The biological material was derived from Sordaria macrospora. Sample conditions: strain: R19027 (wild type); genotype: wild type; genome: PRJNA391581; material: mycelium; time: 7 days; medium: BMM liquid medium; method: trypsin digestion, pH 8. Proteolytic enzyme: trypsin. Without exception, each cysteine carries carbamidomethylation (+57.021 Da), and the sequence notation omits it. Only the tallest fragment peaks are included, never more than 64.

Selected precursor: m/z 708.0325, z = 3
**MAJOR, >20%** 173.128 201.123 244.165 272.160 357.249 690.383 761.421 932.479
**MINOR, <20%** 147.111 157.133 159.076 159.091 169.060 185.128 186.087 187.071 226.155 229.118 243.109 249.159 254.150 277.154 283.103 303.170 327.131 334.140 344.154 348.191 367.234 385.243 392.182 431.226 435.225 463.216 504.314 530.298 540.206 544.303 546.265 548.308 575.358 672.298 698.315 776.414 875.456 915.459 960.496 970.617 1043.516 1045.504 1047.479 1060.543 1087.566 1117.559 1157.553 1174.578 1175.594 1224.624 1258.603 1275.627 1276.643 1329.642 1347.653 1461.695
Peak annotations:
* 147.111 = y_1+
* 244.165 = y_2+
* 357.249 = y_3+
* 504.314 = y_4+
* 575.358 = y_5+
* 690.383 = y_6+
* 761.421 = y_7+
* 875.456 = y_8+
* 932.479 = y_9+
* 1060.543 = y_10+
* 1117.559 = y_11+
* 1174.578 = y_12+
* 1275.627 = y_13+
* 1461.695 = y_15+
* 201.123 = b_2+
* 272.160 = b_3+
* 385.243 = b_4+
* 548.308 = b_5+
* 776.414 = b_7+
* 226.155 = y_2-H2O+
* 915.459 = y_9-NH3+
* 1043.516 = y_10-NH3+
* 1157.553 = y_12-NH3+
* 1258.603 = y_13-NH3+
* 1329.642 = y_14-NH3+
* 254.150 = b_3-H2O+
* 367.234 = b_4-H2O+
* 530.298 = b_5-H2O+
* 173.128 = a_2+
* 157.133 = internal-AL-CO
* 159.076 = internal-TG
* 185.128 = internal-AL
* 186.087 = internal-GQ
* 187.071 = internal-DA
* 229.118 = internal-ID
* 243.109 = internal-GGQ
* 249.159 = internal-LY-CO
* 277.154 = internal-LY
* 334.140 = internal-DAF
* 344.154 = internal-TGGQ
* 348.191 = internal-ALY
* 392.182 = internal-YID
* 463.216 = internal-YIDA
Call: TVALYIDATGGQGNADAFLPK
Reliability: confident
Modifications: none
Precursor error: +0.7 ppm
Explained intensity: 89%
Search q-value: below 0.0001
Protein match: FAD/NAD(P)-binding domain-containing protein (SMACR_08620, A0A8S8ZHC3)
Location: 339-359
Species: Sordaria macrospora
Observed mass: 2121.076 Da